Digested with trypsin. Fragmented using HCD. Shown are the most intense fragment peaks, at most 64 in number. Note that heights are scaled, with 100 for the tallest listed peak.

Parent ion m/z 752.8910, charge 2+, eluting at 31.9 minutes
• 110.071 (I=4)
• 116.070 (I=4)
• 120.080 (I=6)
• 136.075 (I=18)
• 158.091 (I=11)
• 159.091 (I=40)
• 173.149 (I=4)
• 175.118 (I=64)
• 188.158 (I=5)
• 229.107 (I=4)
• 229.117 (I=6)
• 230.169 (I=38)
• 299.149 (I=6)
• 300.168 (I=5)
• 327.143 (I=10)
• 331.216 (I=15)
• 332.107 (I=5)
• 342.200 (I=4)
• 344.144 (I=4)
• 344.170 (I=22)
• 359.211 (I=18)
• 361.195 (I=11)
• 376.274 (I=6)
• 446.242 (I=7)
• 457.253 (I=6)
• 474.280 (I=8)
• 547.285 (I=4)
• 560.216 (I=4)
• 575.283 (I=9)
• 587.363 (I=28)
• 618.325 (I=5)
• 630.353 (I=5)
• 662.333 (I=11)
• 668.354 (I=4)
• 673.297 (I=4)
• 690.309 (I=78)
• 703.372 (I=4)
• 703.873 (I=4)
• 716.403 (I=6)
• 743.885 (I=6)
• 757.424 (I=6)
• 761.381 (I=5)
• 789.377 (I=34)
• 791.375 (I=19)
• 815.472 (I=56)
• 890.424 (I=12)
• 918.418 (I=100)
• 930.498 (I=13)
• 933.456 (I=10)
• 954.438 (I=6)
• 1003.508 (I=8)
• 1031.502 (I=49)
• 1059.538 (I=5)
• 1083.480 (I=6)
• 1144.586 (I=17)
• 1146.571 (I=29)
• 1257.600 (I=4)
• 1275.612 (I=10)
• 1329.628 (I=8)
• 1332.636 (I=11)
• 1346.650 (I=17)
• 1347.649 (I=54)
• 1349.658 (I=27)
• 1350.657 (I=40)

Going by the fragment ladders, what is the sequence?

A neutral mass of 1503.767 Da follows from the precursor at m/z 752.8910 with charge 2+.

From a start of water plus a proton (19.018), the y ions read from the C-terminal end:
y1 175.118: +156.100 = R
y2 361.195: +186.077 = W
y3 474.280: +113.085 = L/I
y4 587.363: +113.083 = L/I
y5 716.403: +129.040 = E
y6 815.472: +99.069 = V
y7 930.498: +115.026 = D
y8 1059.538: +129.040 = E
y9 1146.571: +87.033 = S
Difference between MH+ and the last y ion: 358.20 = E with the terminal +229.16

b series | from N-terminus | start H+ (1.007):
b1 359.211: +358.204 = E with the terminal +229.16
b2 446.242: +87.031 = S
b3 575.283: +129.041 = E
b4 690.309: +115.026 = D
b5 789.377: +99.068 = V
b6 918.418: +129.041 = E
b7 1031.502: +113.084 = L/I
b8 1144.586: +113.084 = L/I
What is left from the last b ion to MH+ less water: 342.18 = a gap that may be R + W (this step gives no order)

The peptide that matches is (tmt)-ESEDVELLWR, with a calculated mass of 1503.777 Da. Caveat: nothing in these steps tells L from I.

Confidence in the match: almost certain
Ions assigned: y1-NH3 (158.09), immonium W (159.09), y1 (175.12), VE internal (229.12), cleaved tag (230.17), LW internal (300.17), a1 (331.22), SED internal (332.11), VEL internal (342.20), EDV internal (344.14), y2-NH3 (344.17), b1 (359.21), y2 (361.20), b2 (446.24), y3-NH3 (457.25), y3 (474.28), a3 (547.29), b3 (575.28), y4 (587.36), b4 (690.31), y5 (716.40), p-H2O^2+ (743.89), a5 (761.38), b5 (789.38), y6 (815.47), a6 (890.42), b6 (918.42), y7 (930.50), a7 (1003.51), b7 (1031.50), y8 (1059.54), b8 (1144.59), y9 (1146.57)